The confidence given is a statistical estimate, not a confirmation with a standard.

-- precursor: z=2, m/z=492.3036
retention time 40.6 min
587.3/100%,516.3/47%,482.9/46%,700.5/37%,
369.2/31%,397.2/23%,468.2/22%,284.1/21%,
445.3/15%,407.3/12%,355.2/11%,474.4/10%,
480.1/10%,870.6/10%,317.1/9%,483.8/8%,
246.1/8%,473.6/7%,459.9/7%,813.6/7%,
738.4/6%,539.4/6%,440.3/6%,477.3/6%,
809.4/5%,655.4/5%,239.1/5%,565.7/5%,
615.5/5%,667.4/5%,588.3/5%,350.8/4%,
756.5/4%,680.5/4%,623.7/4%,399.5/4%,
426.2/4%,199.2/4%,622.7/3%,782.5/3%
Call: IGLIAAQAAR
Confidence: 99%
Modifications: none | Elemental formula: C43H78N14O12 | Calculated monoisotopic mass: 982.5924 Da | Precursor mass error: +0.3 ppm | Matched intensity: 80% | Cleavages seen: 9 of 9 | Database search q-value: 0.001 | Precursor neutral mass: 982.593 Da
Labelled peaks: 587.3: y6 | 516.3: y5 | 482.9: precursor-H2O^2 | 700.5: y7 | 369.2: a4 | 397.2: b4 | 468.2: b5 | 284.1: b3 | 445.3: y4 | 407.3: y8^2 | 870.6: y9 | 317.1: y3 | 246.1: y2 | 813.6: y8 | 738.4: b8 | 539.4: b6 | 440.3: a5 | 809.4: b9 | 667.4: b7 | 588.3: y6+i | 350.8: y7^2

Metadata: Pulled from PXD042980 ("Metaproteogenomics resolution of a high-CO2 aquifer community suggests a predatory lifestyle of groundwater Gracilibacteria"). Recorded for this sample: organism: groundwater microbial community; material: filtered groundwater biomass; setting: high-CO2 cold-water geyser groundwater; extract: SDS protein extract, in-gel tryptic digest. Protease used: trypsin. MS instrument: LTQ Orbitrap Elite | fragmentation: CID. MS2 resolution: low (0.5 m/z tolerance).